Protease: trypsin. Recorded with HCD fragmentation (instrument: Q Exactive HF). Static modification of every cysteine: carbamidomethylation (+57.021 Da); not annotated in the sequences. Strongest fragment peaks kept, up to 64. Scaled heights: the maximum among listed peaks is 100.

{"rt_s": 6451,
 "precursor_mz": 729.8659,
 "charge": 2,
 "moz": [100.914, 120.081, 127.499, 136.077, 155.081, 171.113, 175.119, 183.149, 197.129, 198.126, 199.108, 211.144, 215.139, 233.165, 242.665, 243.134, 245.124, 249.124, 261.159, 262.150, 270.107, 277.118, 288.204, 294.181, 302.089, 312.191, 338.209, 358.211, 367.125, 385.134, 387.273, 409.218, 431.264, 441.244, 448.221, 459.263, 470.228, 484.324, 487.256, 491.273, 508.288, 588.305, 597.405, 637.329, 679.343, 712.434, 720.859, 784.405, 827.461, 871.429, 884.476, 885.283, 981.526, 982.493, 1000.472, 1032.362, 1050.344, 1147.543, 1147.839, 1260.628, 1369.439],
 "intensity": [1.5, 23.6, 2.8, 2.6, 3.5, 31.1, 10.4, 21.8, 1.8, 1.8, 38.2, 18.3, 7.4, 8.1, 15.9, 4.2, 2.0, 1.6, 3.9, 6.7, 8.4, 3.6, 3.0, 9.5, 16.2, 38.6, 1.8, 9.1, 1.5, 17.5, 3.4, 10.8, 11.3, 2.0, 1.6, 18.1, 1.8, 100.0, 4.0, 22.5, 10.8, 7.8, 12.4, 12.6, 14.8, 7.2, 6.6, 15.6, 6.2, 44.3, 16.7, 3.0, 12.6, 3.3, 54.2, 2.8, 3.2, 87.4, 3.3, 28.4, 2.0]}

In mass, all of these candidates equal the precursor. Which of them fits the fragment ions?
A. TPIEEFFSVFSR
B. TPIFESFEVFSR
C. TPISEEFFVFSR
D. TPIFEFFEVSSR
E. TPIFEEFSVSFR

The answer is B. b and y ions matched in the spectrum: 9 for A, 15 for B, 9 for C, 11 for D and 12 for E.

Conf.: confident, 99%
What each peak is:
| m/z | ion |
|---|---|
| 120.081 | imm(F) |
| 171.113 | a2 |
| 175.119 | y1 |
| 183.149 | int. PI-CO |
| 199.108 | b2 |
| 211.144 | int. PI |
| 233.165 | int. IF-CO |
| 245.124 | y2-NH3 |
| 249.124 | int. FE-CO |
| 261.159 | int. IF |
| 262.150 | y2 |
| 277.118 | int. FE |
| 294.181 | b3-H2O |
| 312.191 | b3 |
| 358.211 | int. PIF |
| 409.218 | y3 |
| 431.264 | a4 |
| 441.244 | b4-H2O |
| 459.263 | b4 |
| 487.256 | int. PIFE |
| 508.288 | y4 |
| 588.305 | b5 |
| 637.329 | y5 |
| 679.343 | y11^2 |
| 720.859 | p-H2O^2 |
| 784.405 | y6 |
| 871.429 | y7 |
| 1000.472 | y8 |
| 1147.543 | y9 |
| 1260.628 | y10 |